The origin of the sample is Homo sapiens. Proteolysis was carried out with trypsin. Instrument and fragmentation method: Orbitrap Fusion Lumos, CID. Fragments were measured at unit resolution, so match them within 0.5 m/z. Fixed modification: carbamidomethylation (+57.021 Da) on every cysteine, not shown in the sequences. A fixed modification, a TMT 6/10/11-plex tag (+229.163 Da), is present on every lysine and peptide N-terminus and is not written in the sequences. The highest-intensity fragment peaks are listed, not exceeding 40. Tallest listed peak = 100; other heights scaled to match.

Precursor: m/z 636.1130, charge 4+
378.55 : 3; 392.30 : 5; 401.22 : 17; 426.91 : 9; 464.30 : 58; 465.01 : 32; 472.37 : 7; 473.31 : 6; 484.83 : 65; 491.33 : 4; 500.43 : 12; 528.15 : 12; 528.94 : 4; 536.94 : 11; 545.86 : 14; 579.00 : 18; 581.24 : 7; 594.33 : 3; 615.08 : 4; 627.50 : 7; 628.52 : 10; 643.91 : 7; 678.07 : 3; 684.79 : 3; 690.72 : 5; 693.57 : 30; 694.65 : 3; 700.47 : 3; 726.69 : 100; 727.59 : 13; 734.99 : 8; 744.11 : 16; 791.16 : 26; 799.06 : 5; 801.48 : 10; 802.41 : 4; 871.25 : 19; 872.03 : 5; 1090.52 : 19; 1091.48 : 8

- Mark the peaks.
  y9++ = 726.69, y9+++ = 484.83, y4++ = 464.30, b10++ = 693.57, y10++ = 791.16, y11++ = 871.25, b7 = 1090.52, y6++ = 579.00, b5++ = 401.22, b11++ = 744.11, b7++ = 545.86, y10+++ or y5++ = 528.15, b5 = 801.48, y7++ = 628.52, b11-H2O++ = 734.99, b7 13C = 1091.48, b9++ = 643.91, b2 = 472.37, y11+++ = 581.24, b12-H2O++ = 799.06, b5 13C = 802.41, b4 = 700.47, b8++ = 594.33, y8++ = 678.07

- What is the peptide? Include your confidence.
  * ELNNTCEPVVTQPKPK (confident)

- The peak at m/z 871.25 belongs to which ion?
  For m/z 871.25, the assignment is y11++: the last 11 residues (CEPVVTQPKPK), charge 2+.

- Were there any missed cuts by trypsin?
  It has none.

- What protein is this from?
  Heat shock protein 105 kDa (HSPH1, Q92598), residues 791 to 806.